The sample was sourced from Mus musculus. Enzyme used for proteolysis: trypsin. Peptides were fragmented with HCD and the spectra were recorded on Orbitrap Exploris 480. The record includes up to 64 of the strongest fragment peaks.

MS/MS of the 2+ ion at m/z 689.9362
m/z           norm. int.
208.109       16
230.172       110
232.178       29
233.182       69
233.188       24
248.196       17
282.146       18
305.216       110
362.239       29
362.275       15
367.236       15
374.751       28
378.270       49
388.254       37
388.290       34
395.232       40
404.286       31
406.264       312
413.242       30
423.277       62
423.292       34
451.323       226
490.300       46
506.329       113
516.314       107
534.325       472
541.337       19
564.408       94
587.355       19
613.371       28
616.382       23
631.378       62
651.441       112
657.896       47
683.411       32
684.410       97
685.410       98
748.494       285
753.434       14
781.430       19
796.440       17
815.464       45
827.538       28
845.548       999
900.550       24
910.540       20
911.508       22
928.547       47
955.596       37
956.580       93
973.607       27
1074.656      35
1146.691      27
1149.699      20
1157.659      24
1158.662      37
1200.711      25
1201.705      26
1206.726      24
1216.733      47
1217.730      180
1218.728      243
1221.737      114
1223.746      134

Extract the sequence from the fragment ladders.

A neutral mass of 1377.858 Da follows from the precursor at m/z 689.9362 with charge 2+.

From a start of water plus a proton (19.018), the y ions read from the C-terminal end:
y1 451.323: +432.305 = K(+304.21)
y2 564.408: +113.085 = L/I
y3 651.441: +87.033 = S
y4 748.494: +97.053 = P
y5 845.548: +97.054 = P
y6 973.607: +128.059 = Q
The whole peptide (MH+) lies 405.26 above the last y ion, matching T with the terminal +304.21

b series (read from the N-terminus; start 1.007, a proton):
b1 406.264: +405.257 = T with the terminal +304.21
b2 534.325: +128.061 = Q
b3 631.378: +97.053 = P
b5 815.464: +184.086 = a gap that could be P + S
b6 928.547: +113.083 = L/I
Delta (MH+ - H2O - last b): 432.31 = K(+304.21)

Match = [+304.2071]-TQPPSLK[+304.2071], mass (calc.) = 1377.848 Da. The masses do not tell L from I, so that choice is not read from the ladders.

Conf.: high, 99%
Explained peaks: 282.15 [int(PPS)] | 305.22 [whole tag] | 374.75 [y4++] | 378.27 [a1] | 395.23 [int(PPSL)] | 406.26 [b1] | 423.28 [y5++] | 451.32 [y1] | 506.33 [a2] | 516.31 [b2-H2O] | 534.33 [b2] | 564.41 [y2] | 613.37 [b3-H2O] | 631.38 [b3] | 651.44 [y3] | 748.49 [y4] | 815.46 [b5] | 827.54 [y5-H2O] | 845.55 [y5] | 900.55 [a6] | 910.54 [b6-H2O] | 928.55 [b6] | 955.60 [y6-H2O] | 956.58 [y6-NH3] | 973.61 [y6]